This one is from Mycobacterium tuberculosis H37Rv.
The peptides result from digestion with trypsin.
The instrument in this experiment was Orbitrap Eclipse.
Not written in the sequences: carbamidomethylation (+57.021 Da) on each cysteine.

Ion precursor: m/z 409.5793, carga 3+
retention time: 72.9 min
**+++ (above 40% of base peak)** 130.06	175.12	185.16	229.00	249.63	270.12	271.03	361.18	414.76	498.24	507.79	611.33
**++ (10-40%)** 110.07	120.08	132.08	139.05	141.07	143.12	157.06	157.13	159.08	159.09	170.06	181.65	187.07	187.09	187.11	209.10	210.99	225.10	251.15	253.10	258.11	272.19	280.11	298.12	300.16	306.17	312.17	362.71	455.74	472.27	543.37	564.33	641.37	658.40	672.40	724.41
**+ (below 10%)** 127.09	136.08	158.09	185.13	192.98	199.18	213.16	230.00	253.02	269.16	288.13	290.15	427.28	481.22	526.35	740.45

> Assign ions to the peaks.
y1+ 175.12
y4+ 543.37
y4++ 272.19
y5+ 658.40
y7++ 414.76
y8++ 472.27
y9++ 507.79
y10++ 564.33
b2+ 213.16
y1-NH3+ 158.09
y3-NH3+ 427.28
y4-NH3+ 526.35
y5-NH3+ 641.37
y6-NH3+ 740.45
a2+ 185.16
internal ADA 258.11
internal LAD 300.16

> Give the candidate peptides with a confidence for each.
VLADAVDVLRR, probability 99%
Likely co-fragmented peptide: EWDALLHADR (3+, m/z 409.20): y2+ 290.15, y3+ 361.18, y4+ 498.24, y5+ 611.33, y6+ 724.41